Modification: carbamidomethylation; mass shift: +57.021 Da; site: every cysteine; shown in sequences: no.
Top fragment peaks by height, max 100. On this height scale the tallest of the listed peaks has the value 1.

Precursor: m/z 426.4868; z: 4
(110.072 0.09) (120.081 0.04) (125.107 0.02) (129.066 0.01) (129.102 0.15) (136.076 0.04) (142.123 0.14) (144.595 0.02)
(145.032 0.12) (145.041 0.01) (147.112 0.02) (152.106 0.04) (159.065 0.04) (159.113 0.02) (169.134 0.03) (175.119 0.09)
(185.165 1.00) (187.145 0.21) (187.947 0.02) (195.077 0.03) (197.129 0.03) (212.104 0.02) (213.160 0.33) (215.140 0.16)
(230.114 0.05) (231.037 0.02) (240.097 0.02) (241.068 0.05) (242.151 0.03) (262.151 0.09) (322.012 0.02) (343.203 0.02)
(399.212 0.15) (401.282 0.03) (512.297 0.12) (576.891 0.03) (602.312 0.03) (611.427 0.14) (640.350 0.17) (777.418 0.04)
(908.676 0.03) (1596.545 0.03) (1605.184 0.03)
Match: LVLTQ[Deamidated]EQLHQLHSR, 0.50 / LVLTQEQ[Deamidated]LHQLHSR, 0.45
The peaks do not settle the modification site.
Neutral mass: 1701.918 Da
Ion assignments under the best match: 110.072 (imm. H), 175.119 (y1), 185.165 (a2), 187.145 (internal LT-CO), 197.129 (internal LT-H2O), 213.160 (b2), 215.140 (internal LT), 242.151 (internal QL), 262.151 (y2), 399.212 (y3), 512.297 (y4), 640.350 (y5), 777.418 (y6)

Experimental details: Biological source: Homo sapiens. Digestion protease: trypsin. Frag. method: HCD.